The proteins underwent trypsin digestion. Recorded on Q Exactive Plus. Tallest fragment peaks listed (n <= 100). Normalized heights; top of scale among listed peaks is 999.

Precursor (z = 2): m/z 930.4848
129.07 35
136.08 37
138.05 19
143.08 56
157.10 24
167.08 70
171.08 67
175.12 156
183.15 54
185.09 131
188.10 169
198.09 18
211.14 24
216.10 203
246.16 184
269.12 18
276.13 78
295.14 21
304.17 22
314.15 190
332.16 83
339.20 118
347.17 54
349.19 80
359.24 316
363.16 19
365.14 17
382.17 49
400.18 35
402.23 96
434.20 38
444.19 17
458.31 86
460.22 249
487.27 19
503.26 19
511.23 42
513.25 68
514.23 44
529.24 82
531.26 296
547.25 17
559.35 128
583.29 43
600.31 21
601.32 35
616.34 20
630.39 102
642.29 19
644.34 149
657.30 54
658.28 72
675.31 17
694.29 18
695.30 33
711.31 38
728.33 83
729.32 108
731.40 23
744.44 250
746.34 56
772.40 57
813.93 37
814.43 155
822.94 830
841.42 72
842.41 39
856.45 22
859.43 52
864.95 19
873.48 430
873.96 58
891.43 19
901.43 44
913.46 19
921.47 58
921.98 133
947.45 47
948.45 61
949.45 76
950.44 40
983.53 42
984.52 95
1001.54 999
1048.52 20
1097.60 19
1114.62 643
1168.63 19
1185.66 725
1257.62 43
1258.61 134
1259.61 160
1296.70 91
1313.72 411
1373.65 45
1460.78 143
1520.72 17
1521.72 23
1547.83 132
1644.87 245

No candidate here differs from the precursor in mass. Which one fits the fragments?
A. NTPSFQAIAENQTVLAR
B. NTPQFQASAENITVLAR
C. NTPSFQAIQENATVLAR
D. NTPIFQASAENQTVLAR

NTPSFQAIQENATVLAR, candidate C. Tally of matched b and y ions: 20 for A, 10 for B, 22 for C and 14 for D.

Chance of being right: 99%
Fragment assignments:
157.10,PS-28 internal
167.08,PS-18 internal
175.12,y1
185.09,PS internal
188.10,a2
198.09,b2-18
216.10,b2
246.16,y2
276.13,FQ internal
295.14,b3-18
314.15,PSF-18 internal
332.16,PSF internal
347.17,FQA internal
359.24,y3
363.16,SFQ internal
382.17,b4-18
400.18,b4
434.20,SFQA internal
458.31,y4
460.22,PSFQ internal
529.24,b5-18
531.26,PSFQA internal
547.25,b5
559.35,y5
630.39,y6
644.34,PSFQAI internal
657.30,b6-18
658.28,b6-17
675.31,b6
728.33,b7-18
729.32,b7-17
744.44,y7
746.34,b7
813.93,y15-18^2+
814.43,y15-17^2+
822.94,y15^2+
841.42,b8-18
842.41,b8-17
856.45,y8-17
859.43,b8
864.95,y16-17^2+
873.48,y8
921.47,prec-18^2+
921.98,prec-17^2+
983.53,y9-18
984.52,y9-17
1001.54,y9
1097.60,y10-17
1114.62,y10
1168.63,y11-17
1185.66,y11
1296.70,y12-17
1313.72,y12
1460.78,y13
1547.83,y14
1644.87,y15